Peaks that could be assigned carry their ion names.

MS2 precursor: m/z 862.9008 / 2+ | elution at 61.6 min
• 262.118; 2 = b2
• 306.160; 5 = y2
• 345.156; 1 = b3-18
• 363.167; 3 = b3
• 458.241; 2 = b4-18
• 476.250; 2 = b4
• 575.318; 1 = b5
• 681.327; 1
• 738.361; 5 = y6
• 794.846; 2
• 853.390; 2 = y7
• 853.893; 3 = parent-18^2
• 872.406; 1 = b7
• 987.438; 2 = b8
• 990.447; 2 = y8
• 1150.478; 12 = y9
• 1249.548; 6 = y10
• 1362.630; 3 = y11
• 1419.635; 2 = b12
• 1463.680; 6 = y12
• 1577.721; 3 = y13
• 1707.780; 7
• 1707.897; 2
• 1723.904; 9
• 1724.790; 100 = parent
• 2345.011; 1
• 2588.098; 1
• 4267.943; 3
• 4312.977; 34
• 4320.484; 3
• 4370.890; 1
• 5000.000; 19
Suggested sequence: FNTLVC[Carbamidomethyl]HDGLFDMR - 0.99
Modified residues: carbamidomethylation on C6; Calculated mass: 1723.7810 Da; Precursor error: +3.5 ppm; Intensity explained: 66%; Bonds covered: 9 of 13; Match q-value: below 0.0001; Neutral mass: 1723.787 Da; Order taken from the database: G9-D12, M13-R14

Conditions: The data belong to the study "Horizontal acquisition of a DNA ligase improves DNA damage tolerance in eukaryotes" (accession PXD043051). The sample under study is from Adineta vaga. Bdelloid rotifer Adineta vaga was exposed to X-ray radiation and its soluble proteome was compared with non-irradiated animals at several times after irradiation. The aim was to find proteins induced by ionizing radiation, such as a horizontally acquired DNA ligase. Experimental condition: material: whole animal soluble protein extract. The peptides come from proteins digested with trypsin. Instrument: timsTOF Pro.